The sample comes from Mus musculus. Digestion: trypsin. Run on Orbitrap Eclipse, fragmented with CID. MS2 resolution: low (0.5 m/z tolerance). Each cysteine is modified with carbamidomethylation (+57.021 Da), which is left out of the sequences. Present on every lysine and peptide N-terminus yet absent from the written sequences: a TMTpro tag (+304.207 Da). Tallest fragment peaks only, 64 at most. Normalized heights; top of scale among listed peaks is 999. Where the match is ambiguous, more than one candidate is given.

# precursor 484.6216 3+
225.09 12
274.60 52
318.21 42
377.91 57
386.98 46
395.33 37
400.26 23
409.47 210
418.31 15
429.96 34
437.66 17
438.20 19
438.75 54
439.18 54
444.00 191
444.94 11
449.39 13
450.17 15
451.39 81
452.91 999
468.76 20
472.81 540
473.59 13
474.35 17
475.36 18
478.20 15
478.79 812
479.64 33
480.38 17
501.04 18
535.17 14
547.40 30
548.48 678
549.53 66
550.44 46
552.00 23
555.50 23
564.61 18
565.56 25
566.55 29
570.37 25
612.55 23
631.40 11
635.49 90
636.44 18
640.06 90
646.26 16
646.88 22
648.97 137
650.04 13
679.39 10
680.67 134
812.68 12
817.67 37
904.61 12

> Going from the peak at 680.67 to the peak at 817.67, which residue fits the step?
The residue mass of histidine (H) is 137.06, which matches the gap of 137.00.

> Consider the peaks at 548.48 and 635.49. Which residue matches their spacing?
Measured gap 87.01 versus residue mass 87.03: a match to serine (S).

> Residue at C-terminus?
It is lysine (K).

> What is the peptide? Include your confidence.
FIDHSPK 0.95

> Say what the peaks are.
y3++ 318.21
y4-H2O++ 377.91
y4++ 386.98
b4++ 409.47
b5-H2O++ 444.00
y1+ 451.39
b5++ 452.91
precursor-H2O+++ 478.79
b2-H2O+ 547.40
y2+ 548.48
y2+ iso1 549.53
b2+ 565.56
y3+ 635.49
y3+ iso1 636.44
b3+ 680.67
b4+ 817.67
b5+ 904.61